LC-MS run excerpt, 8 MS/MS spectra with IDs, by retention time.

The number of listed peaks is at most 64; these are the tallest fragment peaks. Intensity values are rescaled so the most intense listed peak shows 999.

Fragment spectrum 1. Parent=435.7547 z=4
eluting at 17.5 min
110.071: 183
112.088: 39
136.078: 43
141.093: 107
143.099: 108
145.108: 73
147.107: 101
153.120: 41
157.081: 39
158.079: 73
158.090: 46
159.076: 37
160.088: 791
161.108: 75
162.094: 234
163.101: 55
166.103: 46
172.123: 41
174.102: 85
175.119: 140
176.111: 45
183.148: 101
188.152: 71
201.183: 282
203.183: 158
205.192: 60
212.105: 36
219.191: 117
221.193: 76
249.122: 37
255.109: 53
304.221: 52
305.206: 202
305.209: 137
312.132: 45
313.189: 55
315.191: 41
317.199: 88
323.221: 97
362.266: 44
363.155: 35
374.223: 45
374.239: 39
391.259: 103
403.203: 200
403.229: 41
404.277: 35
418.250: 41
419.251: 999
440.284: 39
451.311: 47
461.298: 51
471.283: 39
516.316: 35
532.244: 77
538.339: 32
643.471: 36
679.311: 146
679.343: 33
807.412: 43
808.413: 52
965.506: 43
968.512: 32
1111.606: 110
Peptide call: [+304.2054]-NPIK[+304.2054]FEGGNR
Estimated probability: 99%
Explained peaks: 112.088: Imm-R-17, 158.090: y1-17, 175.119: y1, 305.209: tag ion, 391.259: a1, 403.203: y4, 419.251: b1, 516.316: b2, 532.244: y5, 679.311: y6, 1111.606: y7

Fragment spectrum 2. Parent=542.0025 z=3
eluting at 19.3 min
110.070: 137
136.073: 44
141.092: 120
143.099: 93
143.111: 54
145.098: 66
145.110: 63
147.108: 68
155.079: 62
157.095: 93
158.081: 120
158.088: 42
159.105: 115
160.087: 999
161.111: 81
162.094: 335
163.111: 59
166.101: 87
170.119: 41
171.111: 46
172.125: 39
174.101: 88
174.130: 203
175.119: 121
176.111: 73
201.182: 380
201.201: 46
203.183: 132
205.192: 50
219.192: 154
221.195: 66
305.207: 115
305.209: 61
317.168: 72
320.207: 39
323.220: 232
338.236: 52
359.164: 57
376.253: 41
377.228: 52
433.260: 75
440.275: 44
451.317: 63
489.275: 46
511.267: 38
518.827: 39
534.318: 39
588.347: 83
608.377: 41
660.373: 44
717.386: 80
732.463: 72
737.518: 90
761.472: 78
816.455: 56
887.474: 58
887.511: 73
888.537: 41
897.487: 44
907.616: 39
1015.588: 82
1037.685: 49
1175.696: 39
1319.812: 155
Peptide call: [+304.2054]-K[+304.2054]AVEVISNR
Estimated probability: 90%
Explained peaks: 175.119: y1, 305.209: tag ion, 359.164: y3-17, 489.275: y4, 518.827: b4^2, 588.347: y5, 717.386: y6, 737.518: b1, 816.455: y7, 887.511: y8, 907.616: b3

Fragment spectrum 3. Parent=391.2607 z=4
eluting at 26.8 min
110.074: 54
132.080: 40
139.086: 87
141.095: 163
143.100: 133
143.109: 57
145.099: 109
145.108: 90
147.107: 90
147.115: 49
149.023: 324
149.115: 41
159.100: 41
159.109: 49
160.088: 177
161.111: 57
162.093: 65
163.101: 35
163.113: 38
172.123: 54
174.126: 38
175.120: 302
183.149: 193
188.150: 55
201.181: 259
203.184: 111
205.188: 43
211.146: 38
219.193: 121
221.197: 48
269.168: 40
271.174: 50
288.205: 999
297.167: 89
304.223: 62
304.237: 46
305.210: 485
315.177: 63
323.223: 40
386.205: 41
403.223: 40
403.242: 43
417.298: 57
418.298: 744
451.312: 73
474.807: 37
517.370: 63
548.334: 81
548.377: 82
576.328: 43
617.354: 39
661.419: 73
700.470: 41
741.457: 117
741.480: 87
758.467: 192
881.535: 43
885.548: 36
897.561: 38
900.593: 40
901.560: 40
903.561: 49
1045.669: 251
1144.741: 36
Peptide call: [+304.2054]-IVPIK[+304.2054]DIR
Estimated probability: 99%
Explained peaks: 175.120: y1, 271.174: y2-17, 288.205: y2, 386.205: y3-17, 403.223: y3, 418.298: b1, 474.807: y5^2, 517.370: b2, 661.419: int(IK[+304.2054]D), 1045.669: y6, 1144.741: y7

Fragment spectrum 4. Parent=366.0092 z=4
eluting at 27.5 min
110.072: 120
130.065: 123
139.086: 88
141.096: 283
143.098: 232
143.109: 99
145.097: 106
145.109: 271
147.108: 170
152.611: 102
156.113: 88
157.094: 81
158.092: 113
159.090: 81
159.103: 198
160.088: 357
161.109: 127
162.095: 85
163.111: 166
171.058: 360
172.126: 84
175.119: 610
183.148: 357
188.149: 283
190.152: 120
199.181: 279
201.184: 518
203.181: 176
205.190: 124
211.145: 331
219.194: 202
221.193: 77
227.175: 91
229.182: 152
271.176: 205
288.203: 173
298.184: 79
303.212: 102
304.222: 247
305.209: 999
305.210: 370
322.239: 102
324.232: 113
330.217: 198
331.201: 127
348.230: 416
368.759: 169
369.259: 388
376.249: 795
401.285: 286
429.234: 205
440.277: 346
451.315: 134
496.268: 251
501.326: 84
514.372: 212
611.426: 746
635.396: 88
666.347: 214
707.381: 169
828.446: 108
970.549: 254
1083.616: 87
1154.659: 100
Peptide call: [+304.2054]-K[+304.2054]IPIIIR
Estimated probability: 99%
Explained peaks: 158.092: y1-17, 175.119: y1, 271.176: y2-17, 288.203: y2, 305.210: tag ion, 369.259: b1^2, 401.285: y3, 514.372: y4, 611.426: y5

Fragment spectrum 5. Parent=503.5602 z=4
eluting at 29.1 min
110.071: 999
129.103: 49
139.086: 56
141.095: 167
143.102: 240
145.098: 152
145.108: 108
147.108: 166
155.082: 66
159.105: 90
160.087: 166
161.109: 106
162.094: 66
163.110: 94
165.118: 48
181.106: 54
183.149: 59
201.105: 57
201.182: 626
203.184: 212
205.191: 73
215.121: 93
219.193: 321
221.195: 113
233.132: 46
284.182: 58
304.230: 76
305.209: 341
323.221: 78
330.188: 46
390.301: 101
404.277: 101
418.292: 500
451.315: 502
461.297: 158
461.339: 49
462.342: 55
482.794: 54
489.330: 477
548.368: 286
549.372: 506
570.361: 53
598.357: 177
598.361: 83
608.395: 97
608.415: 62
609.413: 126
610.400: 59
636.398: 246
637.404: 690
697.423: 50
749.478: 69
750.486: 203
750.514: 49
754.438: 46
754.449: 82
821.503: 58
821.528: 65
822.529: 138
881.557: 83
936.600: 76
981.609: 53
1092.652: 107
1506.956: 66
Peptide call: [+304.2054]-VGHVGPLQIGQAVK[+304.2054]
Estimated probability: 99%
Explained peaks: 110.071: Imm-H, 305.209: tag ion, 404.277: b1, 451.315: y1, 461.297: b2, 482.794: b7^2, 570.361: a3, 598.361: b3, 697.423: b4, 749.478: y4, 754.449: b5, 1092.652: b8

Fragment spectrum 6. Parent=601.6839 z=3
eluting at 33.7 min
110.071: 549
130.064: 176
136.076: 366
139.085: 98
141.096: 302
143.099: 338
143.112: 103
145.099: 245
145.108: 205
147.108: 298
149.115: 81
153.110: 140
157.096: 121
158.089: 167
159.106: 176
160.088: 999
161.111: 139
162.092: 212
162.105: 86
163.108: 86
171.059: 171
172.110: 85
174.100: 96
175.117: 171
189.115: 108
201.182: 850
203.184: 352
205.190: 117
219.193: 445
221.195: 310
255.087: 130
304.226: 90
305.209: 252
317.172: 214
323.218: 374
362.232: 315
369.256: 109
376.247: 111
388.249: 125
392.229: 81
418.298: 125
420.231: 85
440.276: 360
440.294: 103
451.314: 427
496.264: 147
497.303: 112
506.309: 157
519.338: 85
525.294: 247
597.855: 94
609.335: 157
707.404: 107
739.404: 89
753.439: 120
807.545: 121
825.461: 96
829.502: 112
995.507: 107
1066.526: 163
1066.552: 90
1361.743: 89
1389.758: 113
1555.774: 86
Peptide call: [+304.2054]-K[+304.2054]AAWEAYLSR
Estimated probability: 90%
Explained peaks: 136.076: Imm-Y, 158.089: y1-17, 175.117: y1, 305.209: tag ion, 369.256: b1^2, 440.294: b3^2, 597.855: b5^2, 609.335: y5, 995.507: y8, 1066.526: y9

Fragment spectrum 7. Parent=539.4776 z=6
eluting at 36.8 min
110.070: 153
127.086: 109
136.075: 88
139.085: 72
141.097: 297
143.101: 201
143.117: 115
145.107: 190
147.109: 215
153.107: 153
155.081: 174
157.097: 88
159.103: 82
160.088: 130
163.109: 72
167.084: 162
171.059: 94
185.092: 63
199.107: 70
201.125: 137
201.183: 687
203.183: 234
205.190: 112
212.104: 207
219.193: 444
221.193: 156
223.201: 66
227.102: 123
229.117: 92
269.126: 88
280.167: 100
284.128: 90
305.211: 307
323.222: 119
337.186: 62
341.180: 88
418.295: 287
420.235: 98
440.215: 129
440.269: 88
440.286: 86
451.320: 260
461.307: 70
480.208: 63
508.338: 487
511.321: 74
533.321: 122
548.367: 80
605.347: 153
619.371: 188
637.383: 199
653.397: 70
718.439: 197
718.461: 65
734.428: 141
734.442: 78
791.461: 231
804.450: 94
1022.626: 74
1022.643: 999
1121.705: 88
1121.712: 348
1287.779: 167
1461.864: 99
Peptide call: [+304.2054]-IK[+304.2054]GDVPSVGLEGPNIDLQGPEGK[+304.2054]
Estimated probability: 90%
Explained peaks: 269.126: int(GPN), 305.211: tag ion, 341.180: int(PSVG), 418.295: b1, 440.215: int(PNID), 451.320: y1, 508.338: y2, 619.371: y3-18, 637.383: y3, 653.397: b7^2, 734.442: y4, 791.461: y5, 1022.643: b4, 1121.712: b5, 1287.779: b7-18, 1461.864: b9

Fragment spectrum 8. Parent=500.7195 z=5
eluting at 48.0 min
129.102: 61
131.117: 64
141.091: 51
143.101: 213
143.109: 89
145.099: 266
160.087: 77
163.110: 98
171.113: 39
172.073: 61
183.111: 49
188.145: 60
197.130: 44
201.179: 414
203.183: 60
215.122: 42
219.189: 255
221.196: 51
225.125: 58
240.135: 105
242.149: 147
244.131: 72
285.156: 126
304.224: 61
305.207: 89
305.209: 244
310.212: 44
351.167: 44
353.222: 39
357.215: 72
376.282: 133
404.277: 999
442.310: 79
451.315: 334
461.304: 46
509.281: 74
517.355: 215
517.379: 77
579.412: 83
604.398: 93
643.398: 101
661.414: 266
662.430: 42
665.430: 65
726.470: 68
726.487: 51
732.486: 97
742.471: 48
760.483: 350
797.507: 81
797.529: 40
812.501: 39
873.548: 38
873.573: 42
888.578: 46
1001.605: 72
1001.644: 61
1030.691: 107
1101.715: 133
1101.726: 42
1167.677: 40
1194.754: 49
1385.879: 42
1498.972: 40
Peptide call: [+304.2054]-VISGVLQLGNIAFK[+304.2054]K[+304.2054]
Estimated probability: 99%
Explained peaks: 171.113: int(LG), 172.073: int(GN), 242.149: int(LQ), 244.131: int(SGV), 285.156: int(LGN), 357.215: int(ISGV), 376.282: a1, 404.277: b1, 442.310: y2^2, 451.315: y1, 517.355: b2, 604.398: b3, 643.398: b4-18, 661.414: b4, 742.471: b5-18, 760.483: b5, 873.573: b6, 1001.644: b7, 1030.691: y3, 1101.726: y4, 1385.879: y7, 1498.972: y8

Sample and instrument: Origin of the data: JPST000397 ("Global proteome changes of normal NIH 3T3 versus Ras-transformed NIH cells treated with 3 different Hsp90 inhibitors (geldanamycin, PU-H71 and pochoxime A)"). The origin of the sample is Mus musculus. Sample conditions: material: cultured fibroblast cells; time: 24 h treatment; medium: DMEM with 10% fetal bovine serum; mixed in run: normal NIH-3T3 and Ras-transformed NIH-3T3 cells treated with vehicle (DMSO), geldanamycin, PU-H71 or pochoxime A. Digestion of the proteins employed trypsin. Spectrometer: TripleTOF 5600.